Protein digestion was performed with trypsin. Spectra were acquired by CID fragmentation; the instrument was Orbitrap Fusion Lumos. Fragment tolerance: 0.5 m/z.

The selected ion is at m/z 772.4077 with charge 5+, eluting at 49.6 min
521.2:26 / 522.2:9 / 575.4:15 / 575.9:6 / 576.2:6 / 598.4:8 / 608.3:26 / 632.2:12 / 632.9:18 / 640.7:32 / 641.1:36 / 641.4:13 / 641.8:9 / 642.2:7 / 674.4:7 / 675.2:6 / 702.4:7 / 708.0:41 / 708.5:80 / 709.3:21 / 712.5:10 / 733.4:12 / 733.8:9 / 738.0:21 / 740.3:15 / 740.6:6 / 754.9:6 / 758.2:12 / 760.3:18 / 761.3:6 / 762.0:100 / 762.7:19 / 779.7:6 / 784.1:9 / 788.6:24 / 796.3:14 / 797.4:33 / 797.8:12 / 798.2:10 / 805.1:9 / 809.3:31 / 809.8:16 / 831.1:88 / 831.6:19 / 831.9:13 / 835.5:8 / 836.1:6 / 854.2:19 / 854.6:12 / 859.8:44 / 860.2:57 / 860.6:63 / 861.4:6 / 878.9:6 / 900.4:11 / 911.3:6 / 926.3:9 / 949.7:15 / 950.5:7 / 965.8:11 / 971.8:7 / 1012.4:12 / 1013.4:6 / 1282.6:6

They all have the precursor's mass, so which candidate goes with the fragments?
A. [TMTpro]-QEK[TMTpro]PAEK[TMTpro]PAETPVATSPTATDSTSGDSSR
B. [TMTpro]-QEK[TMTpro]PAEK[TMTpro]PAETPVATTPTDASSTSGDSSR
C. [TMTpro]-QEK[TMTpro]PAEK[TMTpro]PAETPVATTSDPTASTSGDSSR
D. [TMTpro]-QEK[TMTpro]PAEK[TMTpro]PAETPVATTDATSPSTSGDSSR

Result: A, [TMTpro]-QEK[TMTpro]PAEK[TMTpro]PAETPVATSPTATDSTSGDSSR. Count of matched b and y ions: 16 for A, 11 for B, 11 for C and 12 for D.

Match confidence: 0.99
What each peak is:
521.2: y5
522.2: y5 iso1
608.3: y6
641.4: y13^2+
709.3: y7
796.3: y8
797.4: b14^3+
831.1: b15^3+
859.8: b16^3+ or y18-18^2+
949.7: b19^3+ or y26-18^3+
1012.4: y10
1013.4: y10 iso1